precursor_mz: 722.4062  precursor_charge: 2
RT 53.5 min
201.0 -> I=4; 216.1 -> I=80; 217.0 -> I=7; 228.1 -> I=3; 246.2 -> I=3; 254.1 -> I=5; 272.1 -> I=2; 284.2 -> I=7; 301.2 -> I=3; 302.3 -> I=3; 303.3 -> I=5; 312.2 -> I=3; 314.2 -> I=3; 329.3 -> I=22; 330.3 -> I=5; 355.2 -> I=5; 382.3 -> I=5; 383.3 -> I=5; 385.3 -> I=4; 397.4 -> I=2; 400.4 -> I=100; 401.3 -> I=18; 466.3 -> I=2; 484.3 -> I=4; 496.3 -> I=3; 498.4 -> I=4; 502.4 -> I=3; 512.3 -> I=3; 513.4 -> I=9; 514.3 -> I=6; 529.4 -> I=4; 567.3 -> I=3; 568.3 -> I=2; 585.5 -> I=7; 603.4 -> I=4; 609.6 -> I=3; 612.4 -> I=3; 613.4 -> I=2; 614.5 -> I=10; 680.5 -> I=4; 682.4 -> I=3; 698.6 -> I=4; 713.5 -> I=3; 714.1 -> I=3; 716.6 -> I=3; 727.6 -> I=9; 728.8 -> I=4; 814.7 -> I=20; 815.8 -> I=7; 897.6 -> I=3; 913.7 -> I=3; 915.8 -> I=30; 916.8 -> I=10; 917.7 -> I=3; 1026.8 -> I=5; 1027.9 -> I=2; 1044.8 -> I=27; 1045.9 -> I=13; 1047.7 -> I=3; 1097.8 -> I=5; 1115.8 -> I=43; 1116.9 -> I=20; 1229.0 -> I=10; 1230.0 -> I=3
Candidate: TNIAETSLTIPGVK
Reliability: very high
Runners-up: none
Chemical formula: C63H110N16O22 | Error: -0.1 ppm | Cleavages seen: 9 of 13 | Observed mass: 1442.798 Da | Cleavage: one end was not made by the enzyme | Order not fixed by the main ion series: T1-N2, A4-E5, I10-P11, V13-K14
Fragment annotation:
216.1,b2
246.2,y2
301.2,a3
303.3,y3
312.2,b3-NH3
329.3,b3
400.4,y4 or b4
512.3,b5-NH3
513.4,y5
529.4,b5
612.4,b6-H2O
614.5,y6
727.6,y7
728.8,y7 iso1
814.7,y8
815.8,y8 iso1
897.6,y9-H2O
913.7,b9-H2O
915.8,y9
916.8,y9 iso1
1044.8,y10 or b10
1097.8,y11-H2O
1115.8,y11
1116.9,y11 iso1
1229.0,y12
1230.0,y12 iso1

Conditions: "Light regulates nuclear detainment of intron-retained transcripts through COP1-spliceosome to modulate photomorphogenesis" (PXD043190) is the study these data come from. The sample was sourced from Arabidopsis thaliana. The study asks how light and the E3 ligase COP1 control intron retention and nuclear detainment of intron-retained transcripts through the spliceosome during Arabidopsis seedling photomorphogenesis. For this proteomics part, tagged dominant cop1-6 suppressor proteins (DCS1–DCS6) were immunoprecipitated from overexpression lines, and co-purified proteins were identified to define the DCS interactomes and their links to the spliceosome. The sample was digested using trypsin. Acquisition details: instrument Orbitrap Fusion, fragmentation HCD. Fragment tolerance: 0.5 m/z.